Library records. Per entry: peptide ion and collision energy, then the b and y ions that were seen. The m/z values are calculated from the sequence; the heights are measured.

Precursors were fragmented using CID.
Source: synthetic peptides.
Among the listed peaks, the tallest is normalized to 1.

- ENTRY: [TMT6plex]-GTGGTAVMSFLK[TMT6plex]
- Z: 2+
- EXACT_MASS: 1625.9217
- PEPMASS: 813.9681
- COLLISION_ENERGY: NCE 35
#m/z	I(rel)	label
854.501	1.000	y(5)
773.435	0.980	b(7)
674.367	0.920	b(6)
376.276	0.800	y(1)
723.460	0.800	y(4)
904.476	0.600	b(8)
953.569	0.490	y(6)
1251.661	0.470	b(11)
1024.606	0.420	y(7)
489.360	0.380	y(2)
603.330	0.340	b(5)
991.508	0.330	b(9)
636.428	0.320	y(3)
1138.576	0.320	b(10)
1239.697	0.250	y(10)
502.282	0.220	b(4)
388.239	0.170	b(2)
1125.654	0.160	y(8)
1182.675	0.150	y(9)
445.261	0.120	b(3)
287.192	0.090	b(1)
1340.745	0.090	y(11)
512.807	0.030	y(7)²⁺
591.841	0.020	y(9)²⁺
477.288	0.010	y(6)²⁺
563.331	0.010	y(8)²⁺

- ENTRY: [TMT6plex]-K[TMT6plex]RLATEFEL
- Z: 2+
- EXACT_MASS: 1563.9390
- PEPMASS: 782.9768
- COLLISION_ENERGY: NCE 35
#m/z	I(rel)	label
717.429	1.000	b(8)²⁺
579.374	0.337	b(6)²⁺
652.908	0.200	b(7)²⁺
709.340	0.095	y(6)
464.329	0.053	b(4)²⁺
514.853	0.053	b(5)²⁺
638.303	0.053	y(5)
587.428	0.021	b(1)
743.529	0.021	b(2)
978.525	0.021	y(8)
1157.741	0.021	b(6)
927.650	0.011	b(4)

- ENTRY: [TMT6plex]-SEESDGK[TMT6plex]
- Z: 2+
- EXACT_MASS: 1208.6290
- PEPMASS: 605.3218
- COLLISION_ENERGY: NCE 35
#m/z	I(rel)	label
777.346	1.000	b(5)
433.297	0.990	y(2)
575.287	0.220	b(3)
635.356	0.160	y(4)
446.245	0.150	b(2)
764.399	0.130	y(5)
376.276	0.100	y(1)
548.324	0.070	y(3)
317.202	0.050	b(1)
893.441	0.050	y(6)
447.224	0.040	y(6)²⁺
662.319	0.030	b(4)
834.368	0.030	b(6)
318.182	0.010	y(4)²⁺

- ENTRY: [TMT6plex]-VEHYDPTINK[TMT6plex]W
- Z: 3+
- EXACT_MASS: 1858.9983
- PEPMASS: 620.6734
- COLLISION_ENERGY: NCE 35
#m/z	I(rel)	label
437.219	1.000	b(5)²⁺
494.295	0.533	y(6)²⁺
676.398	0.348	y(3)
873.430	0.348	b(5)
987.582	0.228	y(6)
595.340	0.130	b(3)
789.482	0.109	y(4)
485.745	0.098	b(6)²⁺
649.833	0.098	b(9)²⁺
562.355	0.087	y(2)
536.269	0.076	b(7)²⁺
592.811	0.065	b(8)²⁺
758.403	0.065	b(4)
298.174	0.054	b(3)²⁺
458.281	0.054	b(2)
379.705	0.043	b(4)²⁺
890.530	0.033	y(5)
970.483	0.022	b(6)
1102.609	0.022	y(7)
633.340	0.011	y(8)²⁺

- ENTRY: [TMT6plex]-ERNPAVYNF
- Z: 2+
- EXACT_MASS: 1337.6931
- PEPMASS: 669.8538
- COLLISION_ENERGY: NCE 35
#m/z	I(rel)	label
587.314	1.000	b(8)²⁺
530.293	0.593	b(7)²⁺
896.515	0.517	b(6)
448.761	0.472	b(6)²⁺
399.227	0.286	b(5)²⁺
1059.578	0.286	b(7)
629.357	0.209	b(3)
797.447	0.143	b(5)
710.351	0.132	y(6)
280.129	0.077	y(2)
515.314	0.077	b(2)
980.495	0.077	y(8)
443.193	0.066	y(3)
359.213	0.055	b(1)
363.708	0.044	b(4)²⁺
1173.621	0.033	b(8)
542.261	0.022	y(4)
613.298	0.022	y(5)
824.394	0.011	y(7)

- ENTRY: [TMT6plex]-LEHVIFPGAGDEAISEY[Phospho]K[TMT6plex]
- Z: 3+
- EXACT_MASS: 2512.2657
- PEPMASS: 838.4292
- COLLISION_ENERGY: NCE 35
#m/z	I(rel)	label
783.412	1.000	b(13)²⁺
821.508	0.540	b(5)
968.577	0.490	b(6)
773.355	0.440	y(12)²⁺
748.348	0.380	y(3)
948.464	0.290	y(5)
619.305	0.260	y(2)
683.372	0.250	b(11)²⁺
376.276	0.220	y(1)
708.424	0.160	b(4)
883.470	0.110	b(15)²⁺
947.991	0.090	b(16)²⁺
1019.501	0.090	y(6)
1069.506	0.090	b(17)²⁺
724.829	0.080	y(11)²⁺
597.348	0.070	b(9)²⁺
343.254	0.060	b(1)
609.356	0.060	b(3)
625.858	0.060	b(10)²⁺
1148.544	0.060	y(7)
484.792	0.050	b(6)²⁺
903.432	0.050	y(14)²⁺
411.258	0.040	b(5)²⁺
472.297	0.040	b(2)
561.829	0.040	b(8)²⁺
660.800	0.040	y(9)²⁺
696.318	0.040	y(10)²⁺
846.890	0.040	y(13)²⁺
1086.017	0.040	y(17)²⁺
1193.688	0.040	b(9)
418.194	0.030	y(4)²⁺
474.736	0.030	y(5)²⁺
574.776	0.030	y(7)²⁺
952.966	0.030	y(15)²⁺
1021.495	0.030	y(16)²⁺
1122.651	0.030	b(8)
1320.592	0.030	y(9)
354.716	0.020	b(4)²⁺
510.254	0.020	y(6)²⁺
533.318	0.020	b(7)²⁺
1065.629	0.020	b(7)
1263.571	0.020	y(8)
1448.651	0.020	y(11)
1545.703	0.020	y(12)
1250.709	0.010	b(10)
1365.736	0.010	b(11)
1391.629	0.010	y(10)
1565.816	0.010	b(13)
1678.900	0.010	b(14)

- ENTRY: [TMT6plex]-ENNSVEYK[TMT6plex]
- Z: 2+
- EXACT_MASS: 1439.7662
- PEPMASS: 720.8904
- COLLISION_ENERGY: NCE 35
#m/z	I(rel)	label
539.339	1.000	y(2)
902.442	0.980	b(6)
668.382	0.520	y(3)
1082.568	0.440	y(7)
376.276	0.380	y(1)
773.399	0.360	b(5)
854.482	0.360	y(5)
1065.505	0.350	b(7)
674.331	0.340	b(4)
587.299	0.320	b(3)
359.213	0.270	b(1)
767.450	0.260	y(4)
968.525	0.210	y(6)
473.256	0.170	b(2)
384.229	0.010	y(4)²⁺

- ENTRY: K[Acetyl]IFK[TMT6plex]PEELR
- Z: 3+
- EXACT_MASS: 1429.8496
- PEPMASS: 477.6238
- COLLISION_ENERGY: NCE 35
#m/z	I(rel)	label
394.765	1.000	b(4)²⁺
574.337	0.820	y(7)²⁺
643.341	0.620	y(5)
284.197	0.150	b(2)
500.803	0.150	y(6)²⁺
288.203	0.090	y(2)
431.265	0.070	b(3)
572.334	0.070	b(7)²⁺
322.174	0.060	y(5)²⁺
630.879	0.060	y(8)²⁺
788.523	0.030	b(4)
417.246	0.020	y(3)
443.292	0.020	b(5)²⁺
546.288	0.020	y(4)
628.876	0.020	b(8)²⁺
175.119	0.010	y(1)